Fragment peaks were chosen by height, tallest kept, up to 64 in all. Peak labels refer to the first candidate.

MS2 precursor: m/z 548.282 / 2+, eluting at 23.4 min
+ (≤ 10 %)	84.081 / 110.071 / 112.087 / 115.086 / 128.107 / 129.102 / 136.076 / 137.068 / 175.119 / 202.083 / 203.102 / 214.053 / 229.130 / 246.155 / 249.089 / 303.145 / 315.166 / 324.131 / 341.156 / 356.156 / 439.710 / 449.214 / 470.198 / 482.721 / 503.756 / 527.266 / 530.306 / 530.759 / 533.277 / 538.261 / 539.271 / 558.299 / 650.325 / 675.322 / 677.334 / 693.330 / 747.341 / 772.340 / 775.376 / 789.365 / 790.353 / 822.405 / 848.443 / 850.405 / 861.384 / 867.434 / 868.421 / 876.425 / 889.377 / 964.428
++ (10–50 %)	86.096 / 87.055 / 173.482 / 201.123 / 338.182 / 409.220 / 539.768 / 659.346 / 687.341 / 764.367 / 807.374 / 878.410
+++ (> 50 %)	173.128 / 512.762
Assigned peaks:
86.096: L/I immonium
87.055: N immonium
112.087: R-NH3 immonium
136.076: Y immonium
173.128: a2
201.123: b2
202.083: internal NS
229.130: y2-NH3
246.155: y2
315.166: b3
409.220: y3
439.710: y7-NH3 2+
449.214: internal REY
503.756: b8 2+
530.306: a5
538.261: y4
539.271: precursor-H2O 2+
539.768: precursor-NH3 2+
558.299: b5
659.346: a6
677.334: y5-NH3
687.341: b6
764.367: y6-NH3
822.405: a7
850.405: b7
878.410: y7-NH3
Best hit: SLNSREYRA
ID confidence: secure
Theoretical neutral mass: 1094.5469 Da
Explained intensity: 58%
Cleavages seen: 6 of 8
Protein: Krev interaction trapped protein 1 (KRIT1, O00522)
Protein positions: 22-30
Measured neutral mass: 1094.549 Da
Residues whose order the peaks leave open: S1-L2, S4-R5

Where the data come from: Derived from Homo sapiens. The sample: run type: fraction series; strain: SK-N-MC expressing HLA-A*02:01; material: cells; health: Ewing sarcoma; treatment: interferon gamma; dose: 100 IU/mL; time: 24 h; extract: HLA class I peptides (bb7.2 immunoprecipitation); fraction: 10. Was there a digestion step? No, the peptides were measured without protease treatment. Recorded with HCD fragmentation (instrument: Orbitrap Fusion).